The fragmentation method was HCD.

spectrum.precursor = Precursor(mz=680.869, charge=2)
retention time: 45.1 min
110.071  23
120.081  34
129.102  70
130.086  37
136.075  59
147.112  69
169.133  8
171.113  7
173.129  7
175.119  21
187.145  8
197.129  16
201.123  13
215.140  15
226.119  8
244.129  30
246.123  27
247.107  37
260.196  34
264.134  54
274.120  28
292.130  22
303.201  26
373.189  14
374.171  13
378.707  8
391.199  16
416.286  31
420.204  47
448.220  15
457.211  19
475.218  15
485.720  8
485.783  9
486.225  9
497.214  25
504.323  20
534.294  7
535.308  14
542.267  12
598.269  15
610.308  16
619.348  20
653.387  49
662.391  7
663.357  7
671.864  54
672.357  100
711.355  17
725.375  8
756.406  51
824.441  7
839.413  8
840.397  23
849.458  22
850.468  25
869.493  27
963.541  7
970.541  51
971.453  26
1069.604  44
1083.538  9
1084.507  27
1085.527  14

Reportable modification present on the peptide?
Modifications to report: none.

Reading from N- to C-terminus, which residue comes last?
Lysine, symbol K.

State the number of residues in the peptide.
Peptide length = 11 residues.

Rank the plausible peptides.
QYVTLHDMILK, 99%

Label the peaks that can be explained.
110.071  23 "Imm-H"
120.081  34 "?"
129.102  70 "y1-H2O"
130.086  37 "y1-NH3"
136.075  59 "Imm-Y"
147.112  69 "y1"
169.133  8 "?"
171.113  7 "?"
173.129  7 "internal-VT-CO"
175.119  21 "?"
187.145  8 "internal-TL-CO"
197.129  16 "internal-TL-H2O"
201.123  13 "internal-VT"
215.140  15 "internal-TL"
226.119  8 "?"
244.129  30 "?"
246.123  27 "?"
247.107  37 "?"
260.196  34 "y2"
264.134  54 "a2"
274.120  28 "b2-H2O"
292.130  22 "b2"
303.201  26 "?"
373.189  14 "b3-H2O"
374.171  13 "b3-NH3"
378.707  8 "y6++"
391.199  16 "b3"
416.286  31 "?"
420.204  47 "b7-H2O++"
448.220  15 "?"
457.211  19 "?"
475.218  15 "b4-NH3"
485.720  8 "b8-H2O++"
485.783  9 "?"
486.225  9 "b8-NH3++"
497.214  25 "?"
504.323  20 "y4"
534.294  7 "?"
535.308  14 "y9++"
542.267  12 "b9-H2O++"
598.269  15 "?"
610.308  16 "?"
619.348  20 "y5"
653.387  49 "?"
662.391  7 "?"
663.357  7 "?"
671.864  54 "precursor-H2O++"
672.357  100 "precursor-NH3++"
711.355  17 "?"
725.375  8 "?"
756.406  51 "y6"
824.441  7 "?"
839.413  8 "b7-H2O"
840.397  23 "b7-NH3"
849.458  22 "?"
850.468  25 "?"
869.493  27 "y7"
963.541  7 "?"
970.541  51 "y8"
971.453  26 "?"
1069.604  44 "y9"
1083.538  9 "b9-H2O"
1084.507  27 "b9-NH3"
1085.527  14 "?"

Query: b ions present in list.
b2 and b3.

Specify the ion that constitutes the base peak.
Ion precursor-NH3++ is the peak at m/z 672.357: the whole peptide after loss of ammonia.

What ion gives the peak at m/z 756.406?
m/z: 756.406 | Ion: y6 | Description: the last 6 residues (HDMILK), charge 1+

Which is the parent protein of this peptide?
Proteasome activator complex subunit 3 (PSME3, P61289), residues 227 to 237.